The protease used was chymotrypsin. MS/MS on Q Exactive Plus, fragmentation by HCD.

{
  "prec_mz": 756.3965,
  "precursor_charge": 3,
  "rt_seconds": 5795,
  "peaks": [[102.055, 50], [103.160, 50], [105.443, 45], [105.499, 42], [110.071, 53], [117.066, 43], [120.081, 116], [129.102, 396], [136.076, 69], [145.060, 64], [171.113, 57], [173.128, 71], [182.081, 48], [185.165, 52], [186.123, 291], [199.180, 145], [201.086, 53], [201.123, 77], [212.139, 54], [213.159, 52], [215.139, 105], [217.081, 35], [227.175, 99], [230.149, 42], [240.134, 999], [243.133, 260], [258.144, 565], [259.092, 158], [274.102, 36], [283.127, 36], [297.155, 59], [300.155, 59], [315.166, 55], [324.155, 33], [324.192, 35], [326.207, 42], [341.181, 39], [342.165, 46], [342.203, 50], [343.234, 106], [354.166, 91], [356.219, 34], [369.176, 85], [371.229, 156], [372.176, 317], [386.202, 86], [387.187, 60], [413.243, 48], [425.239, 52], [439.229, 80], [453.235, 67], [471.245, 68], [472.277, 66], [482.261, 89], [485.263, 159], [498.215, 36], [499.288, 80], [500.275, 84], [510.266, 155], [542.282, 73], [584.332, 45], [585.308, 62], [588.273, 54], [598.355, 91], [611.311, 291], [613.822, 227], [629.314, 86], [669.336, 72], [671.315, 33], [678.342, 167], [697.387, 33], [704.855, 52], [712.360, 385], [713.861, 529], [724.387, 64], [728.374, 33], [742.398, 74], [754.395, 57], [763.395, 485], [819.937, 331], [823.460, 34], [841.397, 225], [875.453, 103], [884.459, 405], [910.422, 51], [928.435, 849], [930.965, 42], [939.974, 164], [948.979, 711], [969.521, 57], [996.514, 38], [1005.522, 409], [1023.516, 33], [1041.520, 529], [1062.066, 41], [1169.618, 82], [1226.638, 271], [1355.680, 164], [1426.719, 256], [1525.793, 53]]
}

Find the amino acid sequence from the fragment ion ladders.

With m/z 756.3965 and charge 3+, the precursor has a neutral mass of 2266.168 Da.

y ladder, read from the C-terminal end, beginning with water plus a proton (19.018):
y1 182.081: +163.063 = Y
y2 283.127: +101.046 = T
y3 439.229: +156.102 = R
y4 510.266: +71.037 = A
y5 611.311: +101.045 = T
y6 712.360: +101.049 = T
y7 841.397: +129.037 = E
y8 928.435: +87.038 = S
y9 1041.520: +113.085 = L/I
y10 1169.618: +128.098 = K
y11 1226.638: +57.020 = G
y12 1355.680: +129.042 = E
y13 1426.719: +71.039 = A
y14 1525.793: +99.074 = V
Last y ion to MH+: 741.38 = a stretch that the mass alone does not identify

Beginning at a proton (1.007), read the b ions from the N-terminus:
b2 145.060: +144.053 = a gap consistent with G + S
b3 258.144: +113.084 = L/I
b4 371.229: +113.085 = L/I
b5 500.275: +129.046 = E
b6 629.314: +129.039 = E
b7 742.398: +113.084 = L/I

From these steps alone: <gap 144.053>LLEELVAEGKLSETTARTY. L = Leu or Ile.

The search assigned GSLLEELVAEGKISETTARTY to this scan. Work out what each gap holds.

144.053 = GS (calculated 144.053)
The whole peptide comes to 2266.169 Da, against 2266.168 measured.

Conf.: 0.99
Peaks accounted for: 102.055: imm. E; 117.066: a2; 136.076: imm. Y; 145.060: b2; 171.113: int VA; 173.128: int SL-CO; 182.081: y1; 185.165: int LV-CO; 186.123: int GK; 199.180: int LL-CO; 201.086: int AE; 201.123: int SL; 213.159: int LV; 215.139: int LE-CO; 217.081: int SE; 227.175: int LL; 230.149: a3; 240.134: b3-H2O; 243.133: int LE; 258.144: b3; 259.092: int EE; 283.127: y2; 297.155: y5-H2O^2+; 300.155: int VAE; 315.166: int EGK; 324.192: int ELV-H2O; 342.203: int ELV; 343.234: a4; 354.166: int LEE-H2O; 356.219: int LLE; 371.229: b4; 372.176: int LEE; 386.202: int AEGK; 439.229: y3; 471.245: int EELV; 472.277: a5; 482.261: b5-H2O; 485.263: int LLEE; 500.275: b5; 510.266: y4; 585.308: y10^2+; 611.311: y5; 613.822: y11^2+; 629.314: b6; 669.336: y12-H2O^2+; 678.342: y12^2+; 704.855: y13-H2O^2+; 712.360: y6; 713.861: y13^2+; 724.387: b7-H2O; 742.398: b7; 754.395: y14-H2O^2+; 763.395: y14^2+; 819.937: y15^2+; 823.460: b8-H2O; 841.397: y7; 875.453: y16-H2O^2+; 884.459: y16^2+; 910.422: y8-H2O; 928.435: y8; 939.974: y17-H2O^2+; 948.979: y17^2+; 996.514: y18-H2O^2+; 1005.522: y18^2+; 1041.520: y9; 1062.066: y19^2+; 1169.618: y10; 1226.638: y11; 1355.680: y12; 1426.719: y13; 1525.793: y14